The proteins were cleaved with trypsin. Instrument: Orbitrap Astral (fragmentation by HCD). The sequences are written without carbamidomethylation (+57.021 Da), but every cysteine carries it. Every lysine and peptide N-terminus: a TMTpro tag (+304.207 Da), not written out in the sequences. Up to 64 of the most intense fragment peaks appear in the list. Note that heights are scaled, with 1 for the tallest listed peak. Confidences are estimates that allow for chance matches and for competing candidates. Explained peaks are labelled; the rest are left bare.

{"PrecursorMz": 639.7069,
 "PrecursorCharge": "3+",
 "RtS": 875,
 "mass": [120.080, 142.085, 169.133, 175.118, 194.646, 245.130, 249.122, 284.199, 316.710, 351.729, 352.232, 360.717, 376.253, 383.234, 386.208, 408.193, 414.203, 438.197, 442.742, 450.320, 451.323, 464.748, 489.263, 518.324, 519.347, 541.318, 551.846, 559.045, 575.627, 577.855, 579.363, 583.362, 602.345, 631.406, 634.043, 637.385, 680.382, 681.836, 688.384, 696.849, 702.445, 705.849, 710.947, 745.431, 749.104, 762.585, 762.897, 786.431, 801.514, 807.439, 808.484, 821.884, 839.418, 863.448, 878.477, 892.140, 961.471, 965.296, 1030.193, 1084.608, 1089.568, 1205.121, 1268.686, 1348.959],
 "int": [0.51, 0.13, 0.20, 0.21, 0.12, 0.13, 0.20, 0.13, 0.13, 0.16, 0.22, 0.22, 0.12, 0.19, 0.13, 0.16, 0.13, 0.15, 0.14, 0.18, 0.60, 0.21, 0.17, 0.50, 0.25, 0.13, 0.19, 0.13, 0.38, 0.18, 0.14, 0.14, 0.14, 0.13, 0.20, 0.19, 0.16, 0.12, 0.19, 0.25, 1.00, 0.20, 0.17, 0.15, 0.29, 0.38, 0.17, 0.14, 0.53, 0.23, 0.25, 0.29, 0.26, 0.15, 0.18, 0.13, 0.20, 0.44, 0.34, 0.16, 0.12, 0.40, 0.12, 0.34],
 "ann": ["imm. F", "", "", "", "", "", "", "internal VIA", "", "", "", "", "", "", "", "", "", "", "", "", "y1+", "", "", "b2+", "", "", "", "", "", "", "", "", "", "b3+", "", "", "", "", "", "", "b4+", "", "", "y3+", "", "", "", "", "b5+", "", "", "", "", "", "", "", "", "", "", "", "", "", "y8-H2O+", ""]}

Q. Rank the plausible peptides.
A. NVIAVLEEFM[+15.9949]K
How sure: 0.95
Other possibilities: none in contention